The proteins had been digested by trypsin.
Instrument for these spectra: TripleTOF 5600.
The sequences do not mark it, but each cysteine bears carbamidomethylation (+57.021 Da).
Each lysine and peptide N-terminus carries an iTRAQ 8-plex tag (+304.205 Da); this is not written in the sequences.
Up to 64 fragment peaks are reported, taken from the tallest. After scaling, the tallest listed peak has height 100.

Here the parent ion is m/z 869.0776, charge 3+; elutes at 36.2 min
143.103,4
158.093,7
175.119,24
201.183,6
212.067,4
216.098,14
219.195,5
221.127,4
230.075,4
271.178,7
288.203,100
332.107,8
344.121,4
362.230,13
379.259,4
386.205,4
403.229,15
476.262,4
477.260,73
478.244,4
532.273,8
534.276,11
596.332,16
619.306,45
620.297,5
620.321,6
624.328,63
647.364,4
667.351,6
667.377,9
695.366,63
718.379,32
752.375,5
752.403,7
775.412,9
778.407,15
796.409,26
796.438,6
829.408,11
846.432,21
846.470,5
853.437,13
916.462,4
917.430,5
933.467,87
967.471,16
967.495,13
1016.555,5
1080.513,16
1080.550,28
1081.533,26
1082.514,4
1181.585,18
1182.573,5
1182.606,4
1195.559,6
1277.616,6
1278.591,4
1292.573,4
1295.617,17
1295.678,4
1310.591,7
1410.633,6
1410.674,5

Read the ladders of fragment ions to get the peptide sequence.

Precursor m/z 869.0776, charge 3+, neutral mass 2604.211 Da.

y series, C-terminal residue first, counted from water plus a proton (19.018):
y1 175.119: +156.101 = R
y2 288.203: +113.084 = L/I
y3 403.229: +115.026 = D
y4 532.273: +129.044 = E
y5 619.306: +87.033 = S
y6 718.379: +99.073 = V
y7 846.432: +128.053 = Q
y8 933.467: +87.035 = S
y9 1080.550: +147.083 = F
y10 1181.585: +101.035 = T
y11 1295.617: +114.032 = N
y12 1410.633: +115.016 = D
From the last y ion to the intact peptide (MH+): 1194.59 = a stretch that the mass alone does not identify

For the b series, read from the N-terminus and start from a proton (1.007):
b1 362.230: +361.223 = G with the terminal +304.21
b2 477.260: +115.030 = D
b3 624.328: +147.068 = F
b4 695.366: +71.038 = A
b5 796.409: +101.043 = T
b6 853.437: +57.028 = G
b7 967.471: +114.034 = N
b8 1081.533: +114.062 = N
b9 1195.559: +114.026 = N
b10 1310.591: +115.032 = D

Match: GDFATGNNNDNTFSQVSEDLR, calculated mass 2604.200 Da. The mass differences alone cannot distinguish L from I.

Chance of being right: 99%
Assigned peaks: y2 (288.203); y8 (933.467); b2 (477.260); b4 (695.366); b3 (624.328); y5 (619.306); y6 (718.379); y9 (1080.550); b8 (1081.533); b5 (796.409); y1 (175.119); y7 (846.432); y10 (1181.585); y11 (1295.617); a3 (596.332); b7 (967.471); b5-H2O (778.407); y3 (403.229); internal-NT (216.098); b1 (362.230); b6 (853.437); y7-NH3 (829.408); internal-SED (332.107); y4 (532.273); y1-NH3 (158.093); y2-NH3 (271.178); b10 (1310.591); b9 (1195.559); y12 (1410.633); y11-H2O (1277.616); y11-NH3 (1278.591); y3-NH3 (386.205); b10-H2O (1292.573); internal-ND (230.075); internal-NND (344.121)